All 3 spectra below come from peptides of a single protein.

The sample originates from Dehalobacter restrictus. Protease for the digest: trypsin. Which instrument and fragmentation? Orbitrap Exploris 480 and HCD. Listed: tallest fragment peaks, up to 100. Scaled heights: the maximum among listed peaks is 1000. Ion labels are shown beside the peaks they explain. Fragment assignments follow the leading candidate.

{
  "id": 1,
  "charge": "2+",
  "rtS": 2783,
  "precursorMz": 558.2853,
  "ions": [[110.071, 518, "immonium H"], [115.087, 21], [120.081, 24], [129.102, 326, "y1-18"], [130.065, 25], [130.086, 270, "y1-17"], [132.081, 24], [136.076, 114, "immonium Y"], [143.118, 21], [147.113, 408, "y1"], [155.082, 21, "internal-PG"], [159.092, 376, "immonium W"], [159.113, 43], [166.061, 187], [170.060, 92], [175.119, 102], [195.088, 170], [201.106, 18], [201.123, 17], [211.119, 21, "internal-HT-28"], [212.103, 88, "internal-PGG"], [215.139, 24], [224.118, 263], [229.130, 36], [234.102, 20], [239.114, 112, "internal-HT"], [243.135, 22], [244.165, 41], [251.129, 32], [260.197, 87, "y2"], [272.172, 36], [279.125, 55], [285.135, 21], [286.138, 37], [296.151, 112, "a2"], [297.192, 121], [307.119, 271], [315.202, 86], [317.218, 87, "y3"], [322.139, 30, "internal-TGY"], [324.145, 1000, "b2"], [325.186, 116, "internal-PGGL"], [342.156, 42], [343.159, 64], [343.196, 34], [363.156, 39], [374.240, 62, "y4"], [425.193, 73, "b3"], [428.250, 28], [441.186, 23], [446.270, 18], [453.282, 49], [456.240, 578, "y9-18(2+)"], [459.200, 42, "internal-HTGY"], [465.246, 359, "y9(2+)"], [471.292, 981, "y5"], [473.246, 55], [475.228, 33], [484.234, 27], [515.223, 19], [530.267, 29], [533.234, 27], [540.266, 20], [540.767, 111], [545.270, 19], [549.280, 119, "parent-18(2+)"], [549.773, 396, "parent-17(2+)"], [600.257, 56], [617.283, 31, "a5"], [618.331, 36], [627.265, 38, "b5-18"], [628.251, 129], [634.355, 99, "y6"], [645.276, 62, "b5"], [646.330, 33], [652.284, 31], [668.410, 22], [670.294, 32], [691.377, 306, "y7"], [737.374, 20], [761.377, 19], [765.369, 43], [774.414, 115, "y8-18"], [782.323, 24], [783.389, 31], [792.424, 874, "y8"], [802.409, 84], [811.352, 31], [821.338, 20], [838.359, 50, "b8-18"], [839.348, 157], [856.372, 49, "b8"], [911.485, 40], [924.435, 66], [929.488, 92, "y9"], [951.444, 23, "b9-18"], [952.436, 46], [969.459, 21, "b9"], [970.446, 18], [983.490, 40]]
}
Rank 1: WHTGYPGGLK
Assignment confidence: high
Could also be: n/a

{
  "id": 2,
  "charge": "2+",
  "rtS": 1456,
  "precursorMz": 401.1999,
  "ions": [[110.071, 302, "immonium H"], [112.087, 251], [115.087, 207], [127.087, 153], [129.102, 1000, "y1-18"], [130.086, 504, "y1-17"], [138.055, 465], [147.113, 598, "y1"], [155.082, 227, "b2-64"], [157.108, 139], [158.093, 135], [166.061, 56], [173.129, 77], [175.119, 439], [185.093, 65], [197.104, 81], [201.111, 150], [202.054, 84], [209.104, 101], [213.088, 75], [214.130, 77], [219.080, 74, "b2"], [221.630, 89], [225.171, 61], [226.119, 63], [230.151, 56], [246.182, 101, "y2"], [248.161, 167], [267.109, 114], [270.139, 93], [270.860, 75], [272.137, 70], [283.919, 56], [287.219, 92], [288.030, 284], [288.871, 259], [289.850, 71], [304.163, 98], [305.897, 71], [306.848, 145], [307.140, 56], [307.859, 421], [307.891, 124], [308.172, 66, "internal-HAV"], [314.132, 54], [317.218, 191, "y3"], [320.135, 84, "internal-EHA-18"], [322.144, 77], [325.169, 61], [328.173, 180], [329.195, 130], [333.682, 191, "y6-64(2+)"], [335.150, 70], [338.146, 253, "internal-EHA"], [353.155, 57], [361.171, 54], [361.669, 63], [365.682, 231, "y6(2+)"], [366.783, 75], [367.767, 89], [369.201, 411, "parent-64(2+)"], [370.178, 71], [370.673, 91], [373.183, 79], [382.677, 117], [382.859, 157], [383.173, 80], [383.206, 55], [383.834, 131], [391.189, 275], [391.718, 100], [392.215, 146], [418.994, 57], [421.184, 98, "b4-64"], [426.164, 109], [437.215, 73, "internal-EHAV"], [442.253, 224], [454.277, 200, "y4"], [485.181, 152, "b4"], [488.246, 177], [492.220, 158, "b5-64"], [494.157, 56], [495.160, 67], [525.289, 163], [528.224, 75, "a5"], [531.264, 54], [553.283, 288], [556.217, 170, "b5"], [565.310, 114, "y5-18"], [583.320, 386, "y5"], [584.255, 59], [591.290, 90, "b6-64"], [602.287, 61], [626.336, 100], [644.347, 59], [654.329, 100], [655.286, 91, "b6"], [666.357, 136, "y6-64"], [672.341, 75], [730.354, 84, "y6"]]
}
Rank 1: AM(ox)EHAVK
Assignment confidence: high
Could also be: n/a

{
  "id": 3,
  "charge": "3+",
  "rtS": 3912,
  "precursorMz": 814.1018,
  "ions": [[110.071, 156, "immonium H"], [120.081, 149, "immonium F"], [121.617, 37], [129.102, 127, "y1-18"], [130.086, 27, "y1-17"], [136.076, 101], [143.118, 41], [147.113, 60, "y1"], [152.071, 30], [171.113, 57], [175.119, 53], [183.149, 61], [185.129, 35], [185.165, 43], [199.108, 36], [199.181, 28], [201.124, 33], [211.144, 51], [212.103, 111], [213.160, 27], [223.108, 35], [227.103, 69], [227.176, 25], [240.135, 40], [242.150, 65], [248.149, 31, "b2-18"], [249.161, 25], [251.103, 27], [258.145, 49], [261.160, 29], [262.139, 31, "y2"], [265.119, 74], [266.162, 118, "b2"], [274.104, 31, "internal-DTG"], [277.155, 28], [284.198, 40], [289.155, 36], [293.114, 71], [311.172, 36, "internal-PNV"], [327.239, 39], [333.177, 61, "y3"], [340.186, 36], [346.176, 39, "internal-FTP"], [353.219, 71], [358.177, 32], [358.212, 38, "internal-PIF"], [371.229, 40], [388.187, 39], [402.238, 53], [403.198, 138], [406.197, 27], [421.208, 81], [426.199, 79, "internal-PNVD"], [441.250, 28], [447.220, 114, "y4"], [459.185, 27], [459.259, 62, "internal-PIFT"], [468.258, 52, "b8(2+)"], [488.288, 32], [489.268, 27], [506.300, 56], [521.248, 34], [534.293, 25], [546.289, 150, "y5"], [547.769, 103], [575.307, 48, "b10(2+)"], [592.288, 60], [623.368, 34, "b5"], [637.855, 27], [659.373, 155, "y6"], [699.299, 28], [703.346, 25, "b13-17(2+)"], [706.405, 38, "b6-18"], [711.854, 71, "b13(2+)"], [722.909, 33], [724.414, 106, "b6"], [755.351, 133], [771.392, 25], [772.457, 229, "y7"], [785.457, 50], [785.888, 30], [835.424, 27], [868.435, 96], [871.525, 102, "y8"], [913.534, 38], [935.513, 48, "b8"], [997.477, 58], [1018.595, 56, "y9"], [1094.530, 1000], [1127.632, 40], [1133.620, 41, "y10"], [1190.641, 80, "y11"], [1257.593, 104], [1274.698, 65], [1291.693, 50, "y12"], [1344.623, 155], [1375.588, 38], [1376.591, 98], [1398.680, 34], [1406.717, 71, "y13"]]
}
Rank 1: HKPIFTPNVDTGDFVIIVNADK
Assignment confidence: high
Could also be: n/a
Likely interfering peptide: LGISYPEIYAMQSR, 2+, precursor 814.41. Ions: b2 at 171.113 | y1 at 175.119 | b3 at 284.198 | b4 at 371.229 | y4 at 521.248 | b5 at 534.293 | y5 at 592.288 | y6 at 755.351 | y7 at 868.435 | y8 at 997.477 | y9 at 1094.530 | y10 at 1257.593 | y11 at 1344.623

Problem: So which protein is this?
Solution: Large ribosomal subunit protein uL13 (rplM, A0A857DFT7).

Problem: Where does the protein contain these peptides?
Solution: HKPIFTPNVDTGDFVIIVNADK (41-62), WHTGYPGGLK (77-86), AMEHAVK (101-107).

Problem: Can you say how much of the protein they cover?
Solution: 27% of the protein: 39 of 144 residues.